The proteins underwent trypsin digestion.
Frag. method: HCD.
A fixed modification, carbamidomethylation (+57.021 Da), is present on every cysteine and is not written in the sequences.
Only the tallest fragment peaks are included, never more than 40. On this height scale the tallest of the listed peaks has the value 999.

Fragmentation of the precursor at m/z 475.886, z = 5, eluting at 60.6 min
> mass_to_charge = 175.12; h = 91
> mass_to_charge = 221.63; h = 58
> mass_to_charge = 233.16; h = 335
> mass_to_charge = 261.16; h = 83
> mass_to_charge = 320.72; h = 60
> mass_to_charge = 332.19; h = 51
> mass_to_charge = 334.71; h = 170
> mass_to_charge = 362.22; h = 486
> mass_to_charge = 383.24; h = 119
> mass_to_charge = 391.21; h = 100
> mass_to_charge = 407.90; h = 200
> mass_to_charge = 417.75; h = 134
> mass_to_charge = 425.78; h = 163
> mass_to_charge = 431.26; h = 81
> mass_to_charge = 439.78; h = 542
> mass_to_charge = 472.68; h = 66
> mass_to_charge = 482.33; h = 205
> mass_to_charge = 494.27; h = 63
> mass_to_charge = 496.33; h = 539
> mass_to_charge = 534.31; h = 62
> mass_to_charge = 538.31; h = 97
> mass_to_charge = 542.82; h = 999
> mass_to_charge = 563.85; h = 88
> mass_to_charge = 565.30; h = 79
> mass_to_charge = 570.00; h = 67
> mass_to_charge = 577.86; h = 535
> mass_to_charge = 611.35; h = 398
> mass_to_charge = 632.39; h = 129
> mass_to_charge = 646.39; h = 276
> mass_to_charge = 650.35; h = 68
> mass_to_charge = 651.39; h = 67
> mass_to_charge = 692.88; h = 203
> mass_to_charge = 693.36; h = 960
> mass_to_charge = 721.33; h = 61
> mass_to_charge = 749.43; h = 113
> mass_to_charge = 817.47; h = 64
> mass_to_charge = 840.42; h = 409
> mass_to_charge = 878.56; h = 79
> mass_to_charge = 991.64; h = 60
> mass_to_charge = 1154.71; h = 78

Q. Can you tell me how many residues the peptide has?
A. 19 residues long.

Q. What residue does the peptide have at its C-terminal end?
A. R = arginine.

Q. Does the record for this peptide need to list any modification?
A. No, none to report.

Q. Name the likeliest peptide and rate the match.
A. RRELLPLIYHHLLRAGYVR (confidence 99%)

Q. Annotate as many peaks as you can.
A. {"y9++": 542.82, "b7++": 439.78, "b8++": 496.33, "b9++": 577.86, "y9+++": 362.22, "y10++": 611.35, "b10++": 646.39, "y11++": 692.88, "y10+++": 407.90, "b5++": 334.71, "y7++": 417.75, "b6++": 383.24, "y12++": 749.43, "b4-NH3+": 538.31, "y1+": 175.12, "b10+++": 431.26, "b7+": 878.56, "b9+": 1154.71, "b5-NH3+": 651.39, "y14+++": 570.00, "y7-NH3+": 817.47, "y4+": 494.27, "y9-NH3++": 534.31, "b8+": 991.64, "b3++": 221.63}

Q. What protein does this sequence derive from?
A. Treacle protein (TCOF1, Q13428), residues 7 to 25.

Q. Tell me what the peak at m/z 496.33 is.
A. The ion observed at m/z 496.33 is b8++. It represents the first 8 residues (RRELLPLI), charge 2+.

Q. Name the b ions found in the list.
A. b3, b5, b6, b7, b8, b9 and b10.